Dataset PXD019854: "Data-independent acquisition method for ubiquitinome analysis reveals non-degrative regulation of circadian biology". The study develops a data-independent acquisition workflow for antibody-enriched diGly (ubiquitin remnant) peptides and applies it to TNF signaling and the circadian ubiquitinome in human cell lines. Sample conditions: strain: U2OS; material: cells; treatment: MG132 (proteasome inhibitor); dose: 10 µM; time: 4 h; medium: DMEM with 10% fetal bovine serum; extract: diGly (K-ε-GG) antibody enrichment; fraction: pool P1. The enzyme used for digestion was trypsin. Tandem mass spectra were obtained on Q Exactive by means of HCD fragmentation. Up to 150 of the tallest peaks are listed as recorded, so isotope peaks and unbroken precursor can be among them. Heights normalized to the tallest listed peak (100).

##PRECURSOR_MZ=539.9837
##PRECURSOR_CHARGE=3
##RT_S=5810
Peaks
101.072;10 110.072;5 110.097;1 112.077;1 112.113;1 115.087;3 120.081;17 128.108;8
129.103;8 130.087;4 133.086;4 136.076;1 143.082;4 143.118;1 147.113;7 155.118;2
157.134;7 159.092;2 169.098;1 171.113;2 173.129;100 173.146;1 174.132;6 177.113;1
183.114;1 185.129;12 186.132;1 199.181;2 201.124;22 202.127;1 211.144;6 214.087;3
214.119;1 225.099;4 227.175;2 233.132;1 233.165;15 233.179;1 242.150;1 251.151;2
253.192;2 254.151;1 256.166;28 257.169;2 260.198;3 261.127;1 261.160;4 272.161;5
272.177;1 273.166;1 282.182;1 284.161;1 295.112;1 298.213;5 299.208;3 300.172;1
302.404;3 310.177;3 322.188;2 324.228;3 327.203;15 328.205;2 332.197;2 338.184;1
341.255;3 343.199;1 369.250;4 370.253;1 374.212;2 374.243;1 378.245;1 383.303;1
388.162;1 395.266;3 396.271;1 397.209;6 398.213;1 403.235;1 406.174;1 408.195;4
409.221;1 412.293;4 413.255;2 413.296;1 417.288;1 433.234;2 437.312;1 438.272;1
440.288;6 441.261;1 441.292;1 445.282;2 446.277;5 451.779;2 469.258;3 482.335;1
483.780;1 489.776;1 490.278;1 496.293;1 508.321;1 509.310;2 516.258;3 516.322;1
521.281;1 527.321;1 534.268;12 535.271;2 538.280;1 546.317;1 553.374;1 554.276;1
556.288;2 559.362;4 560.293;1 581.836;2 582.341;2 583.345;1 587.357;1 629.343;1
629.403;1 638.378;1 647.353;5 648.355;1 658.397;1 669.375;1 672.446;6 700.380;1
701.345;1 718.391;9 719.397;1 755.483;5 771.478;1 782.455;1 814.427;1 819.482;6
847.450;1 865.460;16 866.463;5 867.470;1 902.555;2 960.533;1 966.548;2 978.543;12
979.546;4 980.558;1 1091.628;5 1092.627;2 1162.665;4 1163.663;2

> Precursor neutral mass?
With 1.00728 as the proton mass, (m/z − 1.00728) × 3 = 1616.929 Da.

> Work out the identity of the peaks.
y1 +K 147.11, y2 +Y 310.18, y3 +S 397.21, y4 +H 534.27, y5 +I 647.35, y6 +A 718.39, y7 +F 865.46, y7²⁺ 433.23, y8 +L 978.54, y8²⁺ 489.78, y9 +L 1091.63, y9²⁺ 546.32, y10 +A 1162.67, y10²⁺ 581.84, y11²⁺ +L 638.38, b2 +TV 201.12, b3 +A 272.16, b4 +A 343.20, b6 +LA 527.32, y1-H2O 129.10, y1-NH3 130.09, y4-H2O 516.26, y5-H2O 629.34, y6-H2O 700.38, y7-H2O 847.45, y8-H2O 960.53, b2-H2O 183.11, b3-H2O 254.15, b5-H2O 438.27, b6-H2O 509.31, a2 173.13, AA-CO internal 115.09, AA internal 143.08, VA-CO internal 143.12, AL-CO internal 157.13, VA internal 171.11, AL internal 185.13, LL-CO internal 199.18, HS internal 225.10, LL internal 227.18, LF-CO internal 233.17, VAA internal 242.15, IH internal 251.15, AAL internal 256.17, LF internal 261.16, LAL internal 298.21, AIH internal 322.19, AALA internal 327.20, LFA internal 332.20, IHS internal 338.18, ALAL internal 369.25, LLF internal 374.24, HSY internal 388.16, AIHS internal 409.22, ALLF internal 445.28, FAIH internal 469.26, H immonium 110.07, F immonium 120.08, Y immonium 136.08, a2 13C 174.13, AL internal 13C 186.13, b2 13C 202.13, AAL internal 13C 257.17, b3 13C 273.17, AALA internal 13C 328.21, ALAL internal 13C 370.25, y3 13C 398.21, y8²⁺ 13C 490.28, y4 13C 535.27, y10²⁺ 13C 582.34, y5 13C 648.36, y6 13C 719.40, y7 13C 866.46, y7 13C2 867.47, y8 13C 979.55, y8 13C2 980.56, y9 13C 1092.63, y10 13C 1163.66

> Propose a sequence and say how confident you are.
TVAALALLFAIHSYK
Match confidence: 99%